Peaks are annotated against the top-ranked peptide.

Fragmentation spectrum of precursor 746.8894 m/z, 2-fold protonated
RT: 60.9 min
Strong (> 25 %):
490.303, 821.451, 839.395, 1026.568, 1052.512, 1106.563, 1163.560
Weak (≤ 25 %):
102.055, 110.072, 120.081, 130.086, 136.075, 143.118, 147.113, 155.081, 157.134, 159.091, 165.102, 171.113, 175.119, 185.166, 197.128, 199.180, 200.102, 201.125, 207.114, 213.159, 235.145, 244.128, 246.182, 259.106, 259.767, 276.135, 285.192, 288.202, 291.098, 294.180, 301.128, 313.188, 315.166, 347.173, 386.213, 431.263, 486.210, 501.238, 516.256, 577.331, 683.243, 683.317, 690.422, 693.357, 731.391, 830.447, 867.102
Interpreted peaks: 147.113 (y1 +K); 294.180 (y2 +F); 490.303 (y4 +PV); 577.331 (y5 +S); 690.422 (y6 +L); 821.451 (y7 +M); 1052.512 (y9 +C[Carbamidomethyl]A); 200.102 (b3 +GAA); 313.188 (b4 +L); 130.086 (y1-NH3); 1163.560 (y10-NH3); 285.192 (a4); 197.128 (int(PV)); 201.125 (int(LS)); 120.081 (F immonium)
Ranking: {"GAALQC[Carbamidomethyl]AMLSPVFK": "99%"}
Modifications: carbamidomethylation on C6
Chemical formula: C66H109N17O18S2
Bond coverage: 9 of 13
Source protein: Uncharacterized protein (CHLRE_16g677000v5, A0A2K3CVB0)
Location: 346-359
Protein's organism: Chlamydomonas reinhardtii
Another precursor seems to contribute: FQAVLDKYDEPVVNWNAVK (3+, m/z 745.72): 246.182 (y2); 276.135 (b2); 347.173 (b3); 431.263 (y4); 830.447 (y7); 1026.568 (y9)

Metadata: The biological material was derived from Chlamydomonas reinhardtii. Sample details: material: cells, membrane-enriched pellet; treatment: UV-B; time: 16 h; medium: High Salt Medium. The digesting enzyme was trypsin. Mass spectrometer: Q Exactive HF.